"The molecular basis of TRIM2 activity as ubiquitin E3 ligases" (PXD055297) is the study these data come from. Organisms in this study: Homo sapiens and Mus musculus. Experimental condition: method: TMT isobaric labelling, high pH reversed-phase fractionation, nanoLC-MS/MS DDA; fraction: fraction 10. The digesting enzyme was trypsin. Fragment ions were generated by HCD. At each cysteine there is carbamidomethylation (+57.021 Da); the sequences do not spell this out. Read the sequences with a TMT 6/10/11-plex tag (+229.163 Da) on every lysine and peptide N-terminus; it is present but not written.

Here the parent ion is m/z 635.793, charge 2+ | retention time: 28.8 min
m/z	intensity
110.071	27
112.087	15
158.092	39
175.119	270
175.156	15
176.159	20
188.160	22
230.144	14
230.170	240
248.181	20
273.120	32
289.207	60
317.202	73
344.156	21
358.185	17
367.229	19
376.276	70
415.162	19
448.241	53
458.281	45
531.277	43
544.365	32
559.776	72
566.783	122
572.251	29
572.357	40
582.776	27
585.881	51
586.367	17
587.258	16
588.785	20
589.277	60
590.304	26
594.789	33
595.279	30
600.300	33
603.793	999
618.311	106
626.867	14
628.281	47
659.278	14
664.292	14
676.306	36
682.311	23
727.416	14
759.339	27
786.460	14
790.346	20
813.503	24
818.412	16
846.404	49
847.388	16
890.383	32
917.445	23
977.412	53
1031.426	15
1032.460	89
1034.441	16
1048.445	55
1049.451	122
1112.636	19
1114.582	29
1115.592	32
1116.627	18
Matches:
1. SMM[+15.9949]SPMADR [95%]
Cleavages seen: 5 of 8 | Measured neutral mass: 1269.571 Da | Order not shown by the fragments: P5-D8
What each peak is: 175.119 is y1 | 589.277 is y5 | 676.306 is y6 | 317.202 is b1 | 448.241 is b2 | 595.279 is b3 | 682.311 is b4 | 158.092 is y1-NH3 | 273.120 is y2-NH3 | 344.156 is y3-NH3 | 572.251 is y5-NH3 | 659.278 is y6-NH3 | 890.383 is y8-CH4SO | 531.277 is b3-CH4SO | 618.311 is b4-CH4SO | 846.404 is b6-CH4SO | 917.445 is b7-CH4SO | 289.207 is a1 | 603.793 is precursor-CH4SO(2+) | 415.162 is int. PMAD | 112.087 is imm(R-NH3) | 230.170 is cleaved tag